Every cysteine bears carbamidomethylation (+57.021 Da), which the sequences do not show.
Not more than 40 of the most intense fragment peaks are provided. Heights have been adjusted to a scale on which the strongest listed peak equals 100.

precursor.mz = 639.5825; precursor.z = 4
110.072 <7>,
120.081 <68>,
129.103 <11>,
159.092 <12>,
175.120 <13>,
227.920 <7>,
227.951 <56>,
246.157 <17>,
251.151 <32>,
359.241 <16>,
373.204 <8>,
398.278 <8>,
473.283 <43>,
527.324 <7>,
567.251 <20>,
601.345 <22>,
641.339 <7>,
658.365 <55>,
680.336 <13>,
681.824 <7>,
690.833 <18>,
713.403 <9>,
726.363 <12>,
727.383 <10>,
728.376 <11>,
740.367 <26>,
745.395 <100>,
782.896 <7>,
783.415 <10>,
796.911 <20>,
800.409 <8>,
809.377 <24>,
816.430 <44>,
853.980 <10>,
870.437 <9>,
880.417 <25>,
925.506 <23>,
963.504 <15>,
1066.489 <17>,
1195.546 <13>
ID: LHGSGDLEAWEKGVLFASGQNLAR
Confidence: 99%
Alternative assignments: none close
Chemical formula: C113H175N33O35
Theoretical neutral mass: 2554.2928 Da
Mass error: +3.2 ppm
Explained intensity: 81%
Bond coverage: 18 of 23
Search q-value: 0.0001
From protein: Cytosol aminopeptidase (Lap3, Q9CPY7)
Stretches of unproven order: L1-H2, G3-D6, K12-G13
Ions assigned:
110.072 <7> = immonium H,
120.081 <68> = immonium F,
129.103 <11> = none,
159.092 <12> = immonium W,
175.120 <13> = y1+,
227.920 <7> = none,
227.951 <56> = none,
246.157 <17> = y2+,
251.151 <32> = b2+,
359.241 <16> = y3+,
373.204 <8> = y7++,
398.278 <8> = int(KGVL),
473.283 <43> = y4+,
527.324 <7> = none,
567.251 <20> = b6+,
601.345 <22> = y5+,
641.339 <7> = y6-NH3+,
658.365 <55> = y6+,
680.336 <13> = b7+,
681.824 <7> = b13-H2O++,
690.833 <18> = b13++,
713.403 <9> = none,
726.363 <12> = none,
727.383 <10> = y7-H2O+,
728.376 <11> = y7-NH3+,
740.367 <26> = b14++,
745.395 <100> = y7+,
782.896 <7> = none,
783.415 <10> = none,
796.911 <20> = b15++,
800.409 <8> = none,
809.377 <24> = b8+,
816.430 <44> = y8+,
853.980 <10> = none,
870.437 <9> = b16++,
880.417 <25> = b9+,
925.506 <23> = none,
963.504 <15> = y9+,
1066.489 <17> = b10+,
1195.546 <13> = b11+

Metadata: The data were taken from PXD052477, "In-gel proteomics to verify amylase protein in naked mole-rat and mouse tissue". The study covers Mus musculus and Heterocephalus glaber. Recorded for this sample: extract: in-gel tryptic digest. Proteolysis: trypsin. Spectra were acquired by HCD fragmentation; the instrument was Orbitrap Exploris 480.